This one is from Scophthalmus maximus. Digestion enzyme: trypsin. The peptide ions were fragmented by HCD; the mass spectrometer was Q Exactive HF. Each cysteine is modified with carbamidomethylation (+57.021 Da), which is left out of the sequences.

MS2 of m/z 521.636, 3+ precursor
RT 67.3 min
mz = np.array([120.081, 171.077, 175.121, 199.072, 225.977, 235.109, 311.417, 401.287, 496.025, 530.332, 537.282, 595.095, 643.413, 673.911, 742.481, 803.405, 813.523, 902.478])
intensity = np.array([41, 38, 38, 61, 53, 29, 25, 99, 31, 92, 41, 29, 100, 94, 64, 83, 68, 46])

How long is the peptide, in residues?
14 amino acid residues.

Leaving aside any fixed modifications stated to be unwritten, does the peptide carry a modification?
No modification to report.

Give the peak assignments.
y1 +R = 175.121, y3 +LL = 401.287, y4 +E = 530.332, y5 +L = 643.413, y6 +V = 742.481, y7 +A = 813.523, y12^2 = 673.911, b2-H2O = 199.072, b8-H2O = 803.405, b9-H2O = 902.478

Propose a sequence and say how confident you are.
ESPSVHLAVLELLR, probability 0.99

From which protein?
HEAT repeat-containing protein 5A (HEATR5A, A0A8D2ZJ47), residues 1604 to 1617 (shared; other genes: 2).

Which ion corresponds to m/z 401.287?
The identity of the m/z 401.287 peak is y3: the last 3 residues (LLR), charge 1+.